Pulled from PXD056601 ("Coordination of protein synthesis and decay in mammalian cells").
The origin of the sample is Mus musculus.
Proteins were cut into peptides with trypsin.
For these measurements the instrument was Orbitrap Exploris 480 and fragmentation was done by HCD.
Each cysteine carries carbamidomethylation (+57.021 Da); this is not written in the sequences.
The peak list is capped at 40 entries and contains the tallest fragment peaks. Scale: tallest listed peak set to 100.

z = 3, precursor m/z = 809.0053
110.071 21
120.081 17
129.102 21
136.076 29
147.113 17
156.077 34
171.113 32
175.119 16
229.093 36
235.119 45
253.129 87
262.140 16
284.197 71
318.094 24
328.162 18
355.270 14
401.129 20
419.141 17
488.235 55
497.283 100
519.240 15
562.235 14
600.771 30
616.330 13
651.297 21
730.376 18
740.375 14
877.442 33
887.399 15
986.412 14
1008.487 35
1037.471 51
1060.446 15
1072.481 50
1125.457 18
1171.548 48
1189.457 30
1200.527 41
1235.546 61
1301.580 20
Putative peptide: GGSPSGGSSGGANGTSFSYTFHGDPH
ID confidence: 0.60
Lower-ranked matches: something unlisted - 0.40
Measured neutral mass: 2423.994 Da
Annotation: 110.07 imm. H; 120.08 imm. F; 136.08 imm. Y; 156.08 y1; 235.12 y2-H2O; 253.13 y2; 562.24 y5; 1060.45 y9